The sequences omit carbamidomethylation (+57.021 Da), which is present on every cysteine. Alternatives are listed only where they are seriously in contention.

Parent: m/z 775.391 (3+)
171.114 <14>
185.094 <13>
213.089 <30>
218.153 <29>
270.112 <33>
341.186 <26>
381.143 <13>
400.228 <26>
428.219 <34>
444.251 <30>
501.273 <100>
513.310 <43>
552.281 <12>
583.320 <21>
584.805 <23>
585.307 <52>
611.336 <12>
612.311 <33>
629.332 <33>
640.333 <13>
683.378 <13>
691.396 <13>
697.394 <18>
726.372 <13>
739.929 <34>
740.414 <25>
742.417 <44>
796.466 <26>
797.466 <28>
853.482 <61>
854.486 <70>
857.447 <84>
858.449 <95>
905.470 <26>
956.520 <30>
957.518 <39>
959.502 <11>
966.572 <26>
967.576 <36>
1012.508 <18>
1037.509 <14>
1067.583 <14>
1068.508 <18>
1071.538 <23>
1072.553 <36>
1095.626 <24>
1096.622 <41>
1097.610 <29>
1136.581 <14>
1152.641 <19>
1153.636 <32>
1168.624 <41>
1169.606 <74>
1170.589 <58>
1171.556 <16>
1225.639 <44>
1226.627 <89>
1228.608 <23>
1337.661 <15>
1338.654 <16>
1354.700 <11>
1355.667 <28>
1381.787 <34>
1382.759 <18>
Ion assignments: {"552.281": "y5", "1037.509": "y9", "1136.581": "y10", "1012.508": "y18^2+", "1171.556": "b11-NH3"}
Best match: ATQDSDTVKLEVDQELSNGFK
How sure: 60%

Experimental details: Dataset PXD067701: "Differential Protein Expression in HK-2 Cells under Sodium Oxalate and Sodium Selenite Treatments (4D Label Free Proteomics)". Taxon: Homo sapiens. Conditions of this sample: strain: HK-2; material: cells; treatment: sodium oxalate. Enzyme: trypsin. Fragmentation by HCD; spectra measured on Q Exactive.